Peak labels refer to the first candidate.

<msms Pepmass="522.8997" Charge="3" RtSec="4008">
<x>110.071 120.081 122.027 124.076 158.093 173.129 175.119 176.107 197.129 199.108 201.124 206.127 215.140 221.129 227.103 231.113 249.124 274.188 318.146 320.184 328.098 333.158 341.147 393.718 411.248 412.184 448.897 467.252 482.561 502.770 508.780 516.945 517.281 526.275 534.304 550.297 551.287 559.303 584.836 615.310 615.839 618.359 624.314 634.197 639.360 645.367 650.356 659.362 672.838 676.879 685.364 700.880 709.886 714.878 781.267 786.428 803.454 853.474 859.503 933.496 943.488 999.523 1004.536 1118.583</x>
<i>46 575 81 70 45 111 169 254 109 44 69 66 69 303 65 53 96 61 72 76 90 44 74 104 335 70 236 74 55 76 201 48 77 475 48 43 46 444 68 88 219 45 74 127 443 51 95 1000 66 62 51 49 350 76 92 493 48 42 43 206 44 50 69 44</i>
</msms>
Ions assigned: 120.081 immonium F, 786.428 y6, 526.275 y4, 639.360 y5, 411.248 y3, 448.897 y11³⁺, 933.496 y7, 175.119 y1, 634.197 b5, 393.718 y6²⁺, 781.267 b6, 615.310 y10-H2O²⁺, 502.770 y8²⁺, 320.184 y5²⁺, 341.147 int. PEN, 624.314 y10²⁺, 467.252 y7²⁺, 412.184 int. PENA, 1004.536 y8, 672.838 y11²⁺, 206.127 y3²⁺, 227.103 int. PE, 274.188 y2, 110.071 immonium H, 158.093 y1-NH3, 199.108 int. PE-CO, 1118.583 y9, 333.158 int. NAF
Candidate: C[+119.0041]PENAFFLDHVR
P(correct): 90%
Could also be: none
Modified residues: cysteinylation on C1 | Chemical formula: C68H99N19O20S2 | Monoisotopic mass: 1565.6755 Da | Share of listed intensity explained: 48% | Bond coverage: 11 of 11 | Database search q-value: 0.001 | Order taken from the database: none

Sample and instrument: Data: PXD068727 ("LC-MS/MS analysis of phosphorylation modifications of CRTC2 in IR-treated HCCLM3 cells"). Derived from Homo sapiens. Experimental condition: strain: HCCLM3; material: cells; treatment: ionizing irradiation; extract: CRTC2 pull-down, tryptic digest. Digestion enzyme: trypsin. The instrument was Orbitrap Eclipse, and the fragmentation method was HCD.